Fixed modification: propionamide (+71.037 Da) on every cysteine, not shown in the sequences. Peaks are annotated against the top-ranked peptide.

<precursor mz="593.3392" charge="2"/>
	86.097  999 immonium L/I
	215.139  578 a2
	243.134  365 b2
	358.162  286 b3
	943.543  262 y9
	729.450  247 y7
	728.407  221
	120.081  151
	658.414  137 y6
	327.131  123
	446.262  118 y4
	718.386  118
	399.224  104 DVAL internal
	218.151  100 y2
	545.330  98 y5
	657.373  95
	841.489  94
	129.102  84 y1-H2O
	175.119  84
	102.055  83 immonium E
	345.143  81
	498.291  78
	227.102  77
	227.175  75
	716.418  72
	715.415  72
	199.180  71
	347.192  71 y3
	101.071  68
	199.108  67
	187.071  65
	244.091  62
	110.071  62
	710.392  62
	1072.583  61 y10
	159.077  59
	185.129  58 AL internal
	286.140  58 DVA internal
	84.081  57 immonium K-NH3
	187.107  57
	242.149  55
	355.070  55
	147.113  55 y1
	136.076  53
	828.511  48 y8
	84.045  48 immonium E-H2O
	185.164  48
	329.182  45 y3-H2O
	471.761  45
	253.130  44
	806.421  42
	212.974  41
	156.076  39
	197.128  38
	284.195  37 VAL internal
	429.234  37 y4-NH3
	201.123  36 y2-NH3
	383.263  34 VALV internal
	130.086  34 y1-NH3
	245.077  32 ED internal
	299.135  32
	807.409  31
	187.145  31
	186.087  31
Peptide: LEDVALVVEAK
Assignment confidence: 0.99
Other possibilities: -
Mods: none
Chemical formula: C53H92N12O18
Calculated mass: 1184.6653 Da
Explained intensity: 63%
Backbone bonds with an ion: 10 of 10
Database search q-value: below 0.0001
Species: Bos taurus
Observed mass: 1184.664 Da
Stretches of unproven order: none

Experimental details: The sample comes from Bos taurus. Sample conditions: strain: German Holstein; material: kidney cortex and medulla; medium: total mixed ration, 15% crude protein. Peptides were produced with trypsin as the protease. For these measurements the instrument was Q Exactive HF.